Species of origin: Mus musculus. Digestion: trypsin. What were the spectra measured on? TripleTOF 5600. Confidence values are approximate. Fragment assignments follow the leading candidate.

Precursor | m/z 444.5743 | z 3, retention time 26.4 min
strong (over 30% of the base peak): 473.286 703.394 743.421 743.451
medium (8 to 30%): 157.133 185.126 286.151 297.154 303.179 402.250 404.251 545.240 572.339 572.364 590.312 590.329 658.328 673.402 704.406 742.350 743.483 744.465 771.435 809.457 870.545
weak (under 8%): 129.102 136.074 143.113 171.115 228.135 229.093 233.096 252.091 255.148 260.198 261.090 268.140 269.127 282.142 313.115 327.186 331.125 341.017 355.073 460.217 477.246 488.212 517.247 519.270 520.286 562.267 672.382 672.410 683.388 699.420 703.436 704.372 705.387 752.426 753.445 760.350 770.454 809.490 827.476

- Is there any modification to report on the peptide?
  Modifications to report: none.

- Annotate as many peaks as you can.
  y2 303.18
y3 402.25
y4 473.29
y6 673.40
y7 770.45
y8 827.48
b2 171.12
b3 228.14
b6 562.27
y2-NH3 286.15
b5-NH3 488.21
b6-NH3 545.24
b8-H2O 742.35
internal GGN 229.09
Y immonium 136.07

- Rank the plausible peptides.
  LGGNYGPTVAVQR 99%